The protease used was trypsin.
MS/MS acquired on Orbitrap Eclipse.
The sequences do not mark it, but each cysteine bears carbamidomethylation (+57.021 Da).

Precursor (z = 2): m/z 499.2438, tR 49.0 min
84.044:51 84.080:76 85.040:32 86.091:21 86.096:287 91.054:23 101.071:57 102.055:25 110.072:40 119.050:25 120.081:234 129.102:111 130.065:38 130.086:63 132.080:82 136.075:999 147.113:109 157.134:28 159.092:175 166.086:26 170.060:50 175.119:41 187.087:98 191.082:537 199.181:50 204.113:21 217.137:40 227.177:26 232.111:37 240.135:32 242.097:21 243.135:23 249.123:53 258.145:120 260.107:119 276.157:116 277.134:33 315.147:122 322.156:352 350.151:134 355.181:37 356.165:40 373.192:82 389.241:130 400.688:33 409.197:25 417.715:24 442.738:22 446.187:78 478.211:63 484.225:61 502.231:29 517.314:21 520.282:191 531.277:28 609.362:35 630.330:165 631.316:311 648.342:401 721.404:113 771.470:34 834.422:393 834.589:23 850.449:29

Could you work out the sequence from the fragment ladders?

The precursor appears at m/z 499.2438 with charge 2+; its neutral mass is 996.473 Da.

The y-ion series, read from the C-terminus, with a start of 19.018 (water plus a proton):
y1 147.113: +128.095 = K
y2 276.157: +129.044 = E
y3 389.241: +113.084 = L/I
y4 520.282: +131.041 = M
y5 648.342: +128.060 = Q
y6 834.422: +186.080 = W
Step from the last y ion to MH+: 163.06 = Y

Stepping through the b ions from the N-terminus, beginning from a proton (1.007):
b2 350.151: +349.144 = a gap, perhaps W + Y
b3 478.211: +128.060 = Q

The match is the peptide YWQMIEK. Its calculated mass is 996.474 Da. The mass differences alone cannot distinguish L from I.

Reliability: very strong
Labelled peaks:
Imm-E-H2O	84.044
Imm-K-NH3	84.080
Imm-L/I	86.096
Imm-Q	101.071
Imm-E	102.055
y1-H2O	129.102
y1-NH3	130.086
Imm-Y	136.075
y1	147.113
Imm-W	159.092
internal QM-CO	232.111
internal IE	243.135
y2-H2O	258.145
internal QM	260.107
y2	276.157
internal WQ	315.147
a2	322.156
b2	350.151
internal QMI	373.192
y3	389.241
y6-NH3++	409.197
y6++	417.715
internal WQM	446.187
b3	478.211
y4	520.282
y5-H2O	630.330
y5-NH3	631.316
y5	648.342
y6	834.422